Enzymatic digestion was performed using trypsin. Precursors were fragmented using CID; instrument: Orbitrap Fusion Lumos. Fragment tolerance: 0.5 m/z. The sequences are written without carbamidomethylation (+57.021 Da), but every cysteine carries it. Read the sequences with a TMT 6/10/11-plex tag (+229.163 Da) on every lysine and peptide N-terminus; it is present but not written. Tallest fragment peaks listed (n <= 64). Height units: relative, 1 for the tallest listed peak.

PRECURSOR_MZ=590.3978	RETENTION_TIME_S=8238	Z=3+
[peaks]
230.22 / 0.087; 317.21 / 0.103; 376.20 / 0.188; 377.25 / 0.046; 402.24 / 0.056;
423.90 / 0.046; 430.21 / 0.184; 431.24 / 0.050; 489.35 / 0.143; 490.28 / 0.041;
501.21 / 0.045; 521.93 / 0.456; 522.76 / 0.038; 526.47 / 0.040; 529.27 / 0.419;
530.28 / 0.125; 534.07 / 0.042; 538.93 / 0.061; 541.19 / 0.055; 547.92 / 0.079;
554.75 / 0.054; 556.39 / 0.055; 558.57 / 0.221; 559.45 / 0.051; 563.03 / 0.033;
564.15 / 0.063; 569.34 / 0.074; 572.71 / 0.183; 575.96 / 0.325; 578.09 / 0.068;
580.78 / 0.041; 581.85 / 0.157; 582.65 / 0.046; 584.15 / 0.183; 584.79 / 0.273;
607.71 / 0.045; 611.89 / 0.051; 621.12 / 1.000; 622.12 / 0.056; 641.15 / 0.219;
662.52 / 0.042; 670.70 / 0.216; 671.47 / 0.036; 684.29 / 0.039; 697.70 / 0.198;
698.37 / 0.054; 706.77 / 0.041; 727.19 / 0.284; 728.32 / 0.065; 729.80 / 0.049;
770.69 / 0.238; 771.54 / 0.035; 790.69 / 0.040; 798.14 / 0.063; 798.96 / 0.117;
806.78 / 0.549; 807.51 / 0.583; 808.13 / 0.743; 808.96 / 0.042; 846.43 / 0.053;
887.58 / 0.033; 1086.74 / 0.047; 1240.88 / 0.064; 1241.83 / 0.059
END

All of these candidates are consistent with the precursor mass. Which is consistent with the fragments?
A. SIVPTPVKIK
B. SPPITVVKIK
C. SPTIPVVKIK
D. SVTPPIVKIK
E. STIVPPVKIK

Candidate A: SIVPTPVKIK. b and y ions matched: 15 for A, 9 for B, 9 for C, 10 for D and 9 for E.

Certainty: near certain
Ion assignments: b1 317.21, y1 376.20, y1 isotope 377.25, a2 402.24, y3++ 423.90, b2 430.21, b2 isotope 431.24, y2 489.35, y2 isotope 490.28, a3 501.21, y5++ 521.93, b3 529.27, b3 isotope 530.28, y6++ 572.71, y7-H2O++ 611.89, y7++ 621.12, b8++ 641.15, y8++ 670.70, b9++ 697.70, y9++ 727.19, y7 1240.88, y7 isotope 1241.83